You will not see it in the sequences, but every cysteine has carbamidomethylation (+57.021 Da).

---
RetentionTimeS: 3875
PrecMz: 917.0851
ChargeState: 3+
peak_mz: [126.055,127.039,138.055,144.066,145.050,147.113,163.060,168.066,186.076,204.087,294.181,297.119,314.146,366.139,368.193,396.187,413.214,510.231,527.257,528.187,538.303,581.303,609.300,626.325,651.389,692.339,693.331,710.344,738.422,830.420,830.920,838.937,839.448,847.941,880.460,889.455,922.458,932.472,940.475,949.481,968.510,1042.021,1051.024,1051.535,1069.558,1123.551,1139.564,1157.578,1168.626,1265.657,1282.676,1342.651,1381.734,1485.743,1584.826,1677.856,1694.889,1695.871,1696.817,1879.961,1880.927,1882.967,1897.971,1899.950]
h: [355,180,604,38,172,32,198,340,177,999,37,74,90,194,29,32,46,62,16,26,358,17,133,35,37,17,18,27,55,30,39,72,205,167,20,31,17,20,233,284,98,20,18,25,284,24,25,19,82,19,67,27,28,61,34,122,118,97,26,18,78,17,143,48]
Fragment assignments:
HexNAc fragment	138.055
HexNAc fragment	144.066
y(1)	147.113
HexNAc-2H2O	168.066
HexNAc-H2O	186.076
HexNAc	204.087
y(2)	294.181
b(3)-NH3	297.119
b(3)	314.146
HexHexNAc	366.139
b(4)-NH3	396.187
b(4)	413.214
b(5)-NH3	510.231
b(5)	527.257
Hex2HexNAc	528.187
y(4)	538.303
b(6)-NH3	609.300
b(6)	626.325
y(5)	651.389
b(7)-NH3	710.344
y(6)	738.422
Y0^2+	847.941
Y1^2+	949.481
y(8)	968.510
Y2^2+	1051.024
y(9)	1069.558
b(11)-H2O	1139.564
b(11)	1157.578
y(10)	1168.626
y(11)	1282.676
y(12)	1381.734
Y0	1694.889
Leading candidate: QGQVN(+1054.37)VTETSLPFFK
Estimated confidence: good, 90%
Modified residues: an N-glycan of composition HexNAc2Hex4 on N5; Chemical formula: C117H185N21O54; Mass error: -1.5 ppm; Matched intensity: 66%; Cleavages seen: 10 of 14; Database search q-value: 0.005; Protein match: glucan 1,4-alpha-glucosidase (AO090003000321, Q2ULP9); Protein positions: 365-379; Residues whose order the peaks leave open: Q1-Q3, E8-T9, P12-F13

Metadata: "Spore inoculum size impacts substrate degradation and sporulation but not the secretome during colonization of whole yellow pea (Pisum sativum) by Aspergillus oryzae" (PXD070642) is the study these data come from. Species listed for the study: Lathyrus oleraceus and Aspergillus oryzae RIB40. Digestion: trypsin. What were the spectra measured on? Orbitrap Exploris 480.